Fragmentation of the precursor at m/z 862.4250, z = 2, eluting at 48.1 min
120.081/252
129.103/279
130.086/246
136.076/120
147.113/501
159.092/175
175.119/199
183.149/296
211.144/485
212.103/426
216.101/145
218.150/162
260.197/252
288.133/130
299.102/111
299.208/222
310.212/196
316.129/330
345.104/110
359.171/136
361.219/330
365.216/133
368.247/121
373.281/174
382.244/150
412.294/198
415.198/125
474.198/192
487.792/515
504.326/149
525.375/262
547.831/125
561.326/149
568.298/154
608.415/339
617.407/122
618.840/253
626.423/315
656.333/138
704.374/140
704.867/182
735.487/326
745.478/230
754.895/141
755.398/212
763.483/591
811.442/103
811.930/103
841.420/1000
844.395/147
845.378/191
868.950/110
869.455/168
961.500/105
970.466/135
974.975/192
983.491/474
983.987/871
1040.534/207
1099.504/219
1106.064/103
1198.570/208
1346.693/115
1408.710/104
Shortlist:
* WEPLVEEPPADQWK: 99%
PTMs: none
Formula: C81H114N18O24
Calculated monoisotopic mass: 1722.8253 Da
Precursor error: +5.9 ppm
Intensity explained: 25%
Cleavages seen: 7 of 13
Source protein: NADH dehydrogenase [ubiquinone] 1 alpha subcomplex subunit 5 (NDUFA5, Q16718)
Location: 100-113
Order taken from the database: W1-E2, P8-W13
Fragment ions: 841.420 (y7); 147.113 (y1); 316.129 (b2); 129.103 (y1-H2O); 130.086 (y1-NH3); 1099.504 (y9); 1198.570 (y10); 310.212 (int PLV); 159.092 (imm. W); 568.298 (int PLVEE); 656.333 (y11 2+); 970.466 (y8); 288.133 (a2); 1408.710 (y12)

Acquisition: The sample material stems from Homo sapiens. Sample details: strain: HBMEC (human brain microvascular endothelial cells). Cleavage enzyme: trypsin. Precursors were fragmented using HCD; instrument: Q Exactive HF.